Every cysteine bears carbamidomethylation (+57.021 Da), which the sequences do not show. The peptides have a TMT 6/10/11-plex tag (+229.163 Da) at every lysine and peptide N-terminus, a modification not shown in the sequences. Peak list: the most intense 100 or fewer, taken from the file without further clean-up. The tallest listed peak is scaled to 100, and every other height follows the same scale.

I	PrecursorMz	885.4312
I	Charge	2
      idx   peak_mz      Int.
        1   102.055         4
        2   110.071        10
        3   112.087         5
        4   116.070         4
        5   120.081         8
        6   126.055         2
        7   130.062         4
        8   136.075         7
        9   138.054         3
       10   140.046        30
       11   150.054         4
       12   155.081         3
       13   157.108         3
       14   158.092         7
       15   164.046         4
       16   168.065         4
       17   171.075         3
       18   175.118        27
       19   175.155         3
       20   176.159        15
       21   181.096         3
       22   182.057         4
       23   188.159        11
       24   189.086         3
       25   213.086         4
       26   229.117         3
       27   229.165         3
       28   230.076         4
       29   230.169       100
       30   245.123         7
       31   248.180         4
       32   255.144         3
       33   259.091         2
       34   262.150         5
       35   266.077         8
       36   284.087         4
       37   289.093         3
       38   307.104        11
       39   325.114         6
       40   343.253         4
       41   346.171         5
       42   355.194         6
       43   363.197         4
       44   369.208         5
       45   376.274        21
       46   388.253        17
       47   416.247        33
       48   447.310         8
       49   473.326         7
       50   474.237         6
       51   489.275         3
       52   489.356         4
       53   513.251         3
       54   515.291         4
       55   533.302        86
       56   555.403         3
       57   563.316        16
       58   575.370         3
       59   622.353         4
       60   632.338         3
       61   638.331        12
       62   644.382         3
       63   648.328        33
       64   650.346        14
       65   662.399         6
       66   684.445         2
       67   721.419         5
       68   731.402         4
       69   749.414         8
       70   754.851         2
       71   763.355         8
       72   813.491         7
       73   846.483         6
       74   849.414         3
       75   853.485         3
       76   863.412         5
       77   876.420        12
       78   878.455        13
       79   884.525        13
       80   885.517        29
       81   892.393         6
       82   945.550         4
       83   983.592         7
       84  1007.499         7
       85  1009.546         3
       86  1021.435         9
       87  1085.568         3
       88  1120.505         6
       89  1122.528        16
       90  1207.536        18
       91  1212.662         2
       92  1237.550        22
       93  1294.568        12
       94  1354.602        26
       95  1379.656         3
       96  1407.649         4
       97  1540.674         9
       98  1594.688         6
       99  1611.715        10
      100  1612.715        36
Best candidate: WFSVEEDDGLTSR (prob. 0.99)
Modified residues: only the fixed ones
Molecular formula: C75[13C]4H117N18[15N]O27
Precursor mass error: +0.4 ppm
Share of listed intensity explained: 59%
Observed mass: 1768.848 Da
Assignments:
- y1 +R, 175.118
- y2 +S, 262.150
- y3 +T, 363.197
- y5 +GL, 533.302
- y6 +D, 648.328
- y7 +D, 763.355
- y8 +E, 892.393
- y9 +E, 1021.435
- y10 +V, 1120.505
- y11 +S, 1207.536
- y12 +F, 1354.602
- b1 +W, 416.247
- b2 +F, 563.316
- b3 +S, 650.346
- b4 +V, 749.414
- b5 +E, 878.455
- b6 +E, 1007.499
- b7 +D, 1122.528
- b8 +D, 1237.550
- b9 +G, 1294.568
- b10 +L, 1407.649
- y1-H2O, 157.108
- y1-NH3, 158.092
- y2-NH3, 245.123
- y3-NH3, 346.171
- y5-H2O, 515.291
- b3-H2O, 632.338
- b4-H2O, 731.402
- a1, 388.253
- a3, 622.353
- a4, 721.419
- a10, 1379.656
- p-H2O^2+, 876.420
- int(TS-H2O), 171.075
- int(TS), 189.086
- int(VE), 229.117
- int(EE), 259.091
- immonium E, 102.055
- immonium R-NH3, 112.087
- immonium F, 120.081
- tag ion, 230.169

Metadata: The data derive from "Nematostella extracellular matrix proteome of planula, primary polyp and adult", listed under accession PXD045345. The origin of the sample is Nematostella vectensis. The sample: material: decellularized mesoglea (extracellular matrix). Digestion enzyme: trypsin. The instrument used was Q Exactive.